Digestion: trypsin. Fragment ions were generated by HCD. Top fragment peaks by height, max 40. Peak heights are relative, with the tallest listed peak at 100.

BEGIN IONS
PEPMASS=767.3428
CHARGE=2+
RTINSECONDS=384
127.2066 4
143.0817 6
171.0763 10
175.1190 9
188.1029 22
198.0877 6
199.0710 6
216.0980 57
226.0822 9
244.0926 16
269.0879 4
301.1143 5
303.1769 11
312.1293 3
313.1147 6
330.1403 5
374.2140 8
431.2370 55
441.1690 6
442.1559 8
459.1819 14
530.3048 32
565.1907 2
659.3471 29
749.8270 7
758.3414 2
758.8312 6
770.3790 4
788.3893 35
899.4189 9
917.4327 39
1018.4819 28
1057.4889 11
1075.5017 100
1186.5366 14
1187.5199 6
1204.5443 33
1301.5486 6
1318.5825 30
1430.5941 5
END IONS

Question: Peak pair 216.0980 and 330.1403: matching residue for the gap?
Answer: Between the peaks lies a gap of 114.0423, matching asparagine (N), for which the residue mass is 114.0429.

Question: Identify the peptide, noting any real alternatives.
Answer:
* NTNEGTEEEVGAQR - 99%

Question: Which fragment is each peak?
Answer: 175.1190 [y1]; 188.1029 [a2]; 198.0877 [b2-H2O]; 199.0710 [b2-NH3]; 216.0980 [b2]; 226.0822 [int. NE-H2O]; 244.0926 [int. NE]; 301.1143 [int. NEG]; 303.1769 [y2]; 312.1293 [b3-H2O]; 313.1147 [b3-NH3]; 330.1403 [b3]; 374.2140 [y3]; 431.2370 [y4]; 441.1690 [b4-H2O]; 442.1559 [b4-NH3]; 459.1819 [b4]; 530.3048 [y5]; 659.3471 [y6]; 758.3414 [precursor-H2O²⁺]; 758.8312 [precursor-NH3²⁺]; 770.3790 [y7-H2O]; 788.3893 [y7]; 899.4189 [y8-H2O]; 917.4327 [y8]; 1018.4819 [y9]; 1057.4889 [y10-H2O]; 1075.5017 [y10]; 1186.5366 [y11-H2O]; 1187.5199 [y11-NH3]; 1204.5443 [y11]; 1318.5825 [y12]